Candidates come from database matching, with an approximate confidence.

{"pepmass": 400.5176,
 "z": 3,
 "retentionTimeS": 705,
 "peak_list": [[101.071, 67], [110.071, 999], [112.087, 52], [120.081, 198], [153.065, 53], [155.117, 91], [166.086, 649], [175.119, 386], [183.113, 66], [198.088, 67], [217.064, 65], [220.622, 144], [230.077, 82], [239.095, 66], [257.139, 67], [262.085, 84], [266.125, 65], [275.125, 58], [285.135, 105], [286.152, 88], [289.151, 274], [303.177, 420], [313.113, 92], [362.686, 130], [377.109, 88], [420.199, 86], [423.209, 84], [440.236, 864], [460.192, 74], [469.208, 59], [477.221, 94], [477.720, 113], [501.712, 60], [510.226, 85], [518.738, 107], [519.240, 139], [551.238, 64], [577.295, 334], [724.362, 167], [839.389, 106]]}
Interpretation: VM[+15.9949]NDFHHQR
Match probability: 99%
Formula: C50H74N18O15S
Error: +0.7 ppm
Bonds covered: 7 of 8
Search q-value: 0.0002
Neutral mass: 1198.531 Da
Stretches of unproven order: V1-M2
Fragment matches:
110.071 imm. H
440.236 y(3)+
303.177 y(2)+
175.119 y(1)+
577.295 y(4)+
289.151 y(4)++
120.081 imm. F
724.362 y(5)+
220.622 y(3)++
362.686 y(5)++
477.720 y(7)++ M+1
839.389 y(6)+
285.135 internal-FH
477.221 y(7)++
286.152 y(2)-NH3+
420.199 y(6)++
262.085 internal-M[+15.9949]N
423.209 y(3)-NH3+
230.077 internal-ND
101.071 imm. Q
257.139 internal-FH-CO
183.113 b(2)-CH4SO+
266.125 internal-HQ
275.125 internal-HH
112.087 imm. R-NH3

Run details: Cleaved with trypsin. These are HCD spectra.